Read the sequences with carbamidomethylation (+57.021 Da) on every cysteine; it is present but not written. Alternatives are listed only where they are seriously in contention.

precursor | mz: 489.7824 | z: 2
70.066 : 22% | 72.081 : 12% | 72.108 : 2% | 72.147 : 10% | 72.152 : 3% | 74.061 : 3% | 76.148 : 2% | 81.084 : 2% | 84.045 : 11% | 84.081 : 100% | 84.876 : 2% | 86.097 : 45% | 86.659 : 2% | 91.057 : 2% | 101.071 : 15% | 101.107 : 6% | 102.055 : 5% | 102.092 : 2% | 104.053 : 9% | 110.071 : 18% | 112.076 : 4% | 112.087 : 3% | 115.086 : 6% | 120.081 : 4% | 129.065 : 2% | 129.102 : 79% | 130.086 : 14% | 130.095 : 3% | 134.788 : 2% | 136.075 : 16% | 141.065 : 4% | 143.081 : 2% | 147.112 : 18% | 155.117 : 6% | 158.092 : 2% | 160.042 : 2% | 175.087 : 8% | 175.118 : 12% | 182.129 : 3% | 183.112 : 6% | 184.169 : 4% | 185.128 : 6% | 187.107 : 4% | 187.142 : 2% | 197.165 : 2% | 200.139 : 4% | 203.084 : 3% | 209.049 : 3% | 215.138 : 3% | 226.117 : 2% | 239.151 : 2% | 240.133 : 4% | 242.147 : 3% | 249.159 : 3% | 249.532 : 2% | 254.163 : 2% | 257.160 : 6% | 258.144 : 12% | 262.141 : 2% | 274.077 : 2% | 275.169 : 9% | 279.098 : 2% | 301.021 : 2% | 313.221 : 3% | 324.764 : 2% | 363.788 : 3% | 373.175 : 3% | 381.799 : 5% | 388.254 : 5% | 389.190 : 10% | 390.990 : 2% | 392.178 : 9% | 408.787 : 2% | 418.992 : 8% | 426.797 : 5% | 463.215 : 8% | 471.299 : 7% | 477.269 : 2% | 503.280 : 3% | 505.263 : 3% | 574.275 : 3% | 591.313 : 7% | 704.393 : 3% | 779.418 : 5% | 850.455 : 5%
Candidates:
1. KALYDIQK (firm)
Share of listed intensity explained: 61%; Bonds covered: 7 of 7; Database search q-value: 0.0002; Measured neutral mass: 977.550 Da
Fragment matches: 84.045 (Q-NH3 immonium) | 84.081 (K-NH3 immonium) | 86.097 (L/I immonium) | 101.071 (Q immonium) | 101.107 (a1) | 129.102 (y1-H2O) | 130.086 (y1-NH3) | 136.075 (Y immonium) | 147.112 (y1) | 182.129 (b2-H2O) | 183.112 (b2-NH3) | 200.139 (b2) | 257.160 (y2-H2O) | 258.144 (y2-NH3) | 275.169 (y2) | 313.221 (b3) | 388.254 (y3) | 392.178 (internal-LYD) | 463.215 (internal-ALYD) | 503.280 (y4) | 505.263 (internal-LYDI) | 574.275 (b5-NH3) | 591.313 (b5) | 704.393 (b6) | 779.418 (y6) | 850.455 (y7)

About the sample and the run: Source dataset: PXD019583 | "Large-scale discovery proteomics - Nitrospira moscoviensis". Species: Nitrospira moscoviensis. The protease here was trypsin. The measurements were made on Q Exactive.